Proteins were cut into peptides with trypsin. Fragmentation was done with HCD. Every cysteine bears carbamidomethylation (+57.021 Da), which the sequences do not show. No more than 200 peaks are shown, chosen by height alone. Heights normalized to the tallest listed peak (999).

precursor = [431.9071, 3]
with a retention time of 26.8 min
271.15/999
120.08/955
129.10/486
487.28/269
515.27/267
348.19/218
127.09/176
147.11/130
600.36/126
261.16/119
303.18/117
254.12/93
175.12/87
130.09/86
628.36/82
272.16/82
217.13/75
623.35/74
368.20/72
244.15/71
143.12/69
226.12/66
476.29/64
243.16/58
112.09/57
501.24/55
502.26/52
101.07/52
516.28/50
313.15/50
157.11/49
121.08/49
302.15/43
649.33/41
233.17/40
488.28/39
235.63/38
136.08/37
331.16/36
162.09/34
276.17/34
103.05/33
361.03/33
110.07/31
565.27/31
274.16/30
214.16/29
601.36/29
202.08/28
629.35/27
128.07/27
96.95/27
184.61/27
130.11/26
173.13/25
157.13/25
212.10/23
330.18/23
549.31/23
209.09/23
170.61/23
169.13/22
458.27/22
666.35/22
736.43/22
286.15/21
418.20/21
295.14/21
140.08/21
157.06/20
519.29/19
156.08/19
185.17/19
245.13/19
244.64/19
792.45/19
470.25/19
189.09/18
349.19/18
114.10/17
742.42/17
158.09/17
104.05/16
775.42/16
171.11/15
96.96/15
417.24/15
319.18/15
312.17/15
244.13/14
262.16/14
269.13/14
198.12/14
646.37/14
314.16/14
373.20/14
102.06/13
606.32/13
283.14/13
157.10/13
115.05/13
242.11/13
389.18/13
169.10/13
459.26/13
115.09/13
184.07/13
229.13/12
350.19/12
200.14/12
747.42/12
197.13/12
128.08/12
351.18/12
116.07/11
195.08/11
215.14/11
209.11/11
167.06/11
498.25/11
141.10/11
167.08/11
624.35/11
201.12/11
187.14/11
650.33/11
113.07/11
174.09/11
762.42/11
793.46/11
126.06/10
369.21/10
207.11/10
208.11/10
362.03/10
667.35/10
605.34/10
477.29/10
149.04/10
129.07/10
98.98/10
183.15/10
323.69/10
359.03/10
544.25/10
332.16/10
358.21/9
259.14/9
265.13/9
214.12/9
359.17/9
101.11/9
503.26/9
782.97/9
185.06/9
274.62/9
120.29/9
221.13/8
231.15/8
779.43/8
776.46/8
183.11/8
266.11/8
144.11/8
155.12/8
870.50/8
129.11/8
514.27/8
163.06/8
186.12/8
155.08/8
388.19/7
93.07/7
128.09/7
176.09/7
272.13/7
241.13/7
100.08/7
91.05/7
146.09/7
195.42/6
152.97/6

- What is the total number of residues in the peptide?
  10 amino acid residues.

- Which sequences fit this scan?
  #1 RNPFLFK[Carbamyl]SNK	0.90

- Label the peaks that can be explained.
  y1 147.11, y2 261.16, y3 348.19, y4 519.29, y5 666.35, b2 271.15, b3 368.20, b3++ 184.61, b4 515.27, b5 628.36, b6 775.42, y1-H2O 129.10, y1-NH3 130.09, y3-H2O 330.18, y3-NH3 331.16, y4-NH3 502.26, y5-NH3 649.33, y6-NH3 762.42, b2-NH3 254.12, b3-NH3 351.18, b3-NH3++ 176.09, b4-NH3 498.25, a2 243.16, a4 487.28, a5 600.36, SN-CO internal 174.09, SN-H2O internal 184.07, SN internal 202.08, NP internal 212.10, PF-CO internal 217.13, K[Carbamyl]S-H2O internal 241.13, PF internal 245.13, K[Carbamyl]S internal 259.14, FK[Carbamyl] internal 319.18, PFL internal 358.21, NPF internal 359.17, imm K 101.11, imm R-NH3 112.09, imm F 120.08, imm F M+1 121.08, y1-H2O M+1 130.11, y2 M+1 262.16, b2 M+1 272.16, y3-NH3 M+1 332.16, y3 M+1 349.19, b3 M+1 369.21, a4 M+1 488.28, y4-NH3 M+1 503.26, b4 M+1 516.28, a5 M+1 601.36, y5-NH3 M+1 650.33, y5 M+1 667.35